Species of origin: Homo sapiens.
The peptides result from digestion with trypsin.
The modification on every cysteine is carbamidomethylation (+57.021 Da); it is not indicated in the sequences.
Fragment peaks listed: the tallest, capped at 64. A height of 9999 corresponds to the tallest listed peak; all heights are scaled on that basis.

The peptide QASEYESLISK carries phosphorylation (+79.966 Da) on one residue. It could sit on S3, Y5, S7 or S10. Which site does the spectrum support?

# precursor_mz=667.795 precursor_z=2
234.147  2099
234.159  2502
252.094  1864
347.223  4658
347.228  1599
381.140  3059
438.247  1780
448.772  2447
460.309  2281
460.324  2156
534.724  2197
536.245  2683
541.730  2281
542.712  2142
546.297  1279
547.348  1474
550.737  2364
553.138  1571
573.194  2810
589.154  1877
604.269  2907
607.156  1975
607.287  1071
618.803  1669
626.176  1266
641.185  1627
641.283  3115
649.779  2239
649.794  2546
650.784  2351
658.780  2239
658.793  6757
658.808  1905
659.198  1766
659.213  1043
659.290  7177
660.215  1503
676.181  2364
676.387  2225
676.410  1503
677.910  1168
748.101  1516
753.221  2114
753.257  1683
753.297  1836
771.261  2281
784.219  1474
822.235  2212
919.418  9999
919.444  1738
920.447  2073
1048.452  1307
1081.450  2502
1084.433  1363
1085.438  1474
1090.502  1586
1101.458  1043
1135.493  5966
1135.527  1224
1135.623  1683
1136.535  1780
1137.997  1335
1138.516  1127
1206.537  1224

Localization to Y5 is in line with y7 at 919.418 and y8 at 1048.452; localization to S3 is not. The evidence from y5 at 547.348, b5 at 659.213 and y6 at 676.387 fits Y5 and not S7. The assignment to Y5 agrees with y2 at 234.147, y4 at 460.309 and y6 at 676.387, while the assignment to S10 does not. QASEY[Phospho]ESLISK, modified at Y5.

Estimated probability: 99%
Fragment annotation:
y2 234.15
y3 347.23
y4 460.31
y5 547.35
int(Y[Phospho]ESL) 573.19
int(SEY[Phospho]E) 589.15
precursor-H3PO4++ 618.80
b5-H2O 641.19
precursor-H2O++ 658.79
b5 659.21
precursor-NH3++ 659.29
y6 676.39
y7 919.42
y8 1048.45
b9-NH3 1084.43
b9-NH3 13C 1085.44
b9 1101.46
y9 1135.49
y10 1206.54